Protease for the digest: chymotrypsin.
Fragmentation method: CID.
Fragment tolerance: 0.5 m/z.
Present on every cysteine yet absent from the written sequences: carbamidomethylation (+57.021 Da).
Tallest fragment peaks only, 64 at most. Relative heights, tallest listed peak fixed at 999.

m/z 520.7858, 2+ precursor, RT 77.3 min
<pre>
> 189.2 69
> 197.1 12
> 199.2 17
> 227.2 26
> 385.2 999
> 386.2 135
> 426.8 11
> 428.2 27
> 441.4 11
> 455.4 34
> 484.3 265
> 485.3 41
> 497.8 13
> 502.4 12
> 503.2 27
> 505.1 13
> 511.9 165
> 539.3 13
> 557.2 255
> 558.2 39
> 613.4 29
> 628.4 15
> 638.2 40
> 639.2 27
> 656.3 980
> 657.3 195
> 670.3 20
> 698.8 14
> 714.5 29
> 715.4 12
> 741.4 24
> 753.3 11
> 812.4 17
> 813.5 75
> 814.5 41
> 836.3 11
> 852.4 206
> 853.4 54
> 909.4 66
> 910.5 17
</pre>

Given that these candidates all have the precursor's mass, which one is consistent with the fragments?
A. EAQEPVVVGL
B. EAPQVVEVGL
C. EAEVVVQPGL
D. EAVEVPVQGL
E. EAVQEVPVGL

The answer is E. For the b and y ions, the match counts are 4 for A, 4 for B, 3 for C, 4 for D and 11 for E.

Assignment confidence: 99%
What each peak is: y2 = 189.2 | y4 = 385.2 | y5 = 484.3 | y6 = 613.4 | y7 = 741.4 | b4 = 428.2 | b5 = 557.2 | b6 = 656.3 | b7 = 753.3 | b8 = 852.4 | b9 = 909.4 | b6-H2O = 638.2 | prec-H2O(2+) = 511.9 | y4 iso1 = 386.2 | y5 iso1 = 485.3 | b5 iso1 = 558.2 | b6 iso1 = 657.3 | b8 iso1 = 853.4 | b9 iso1 = 910.5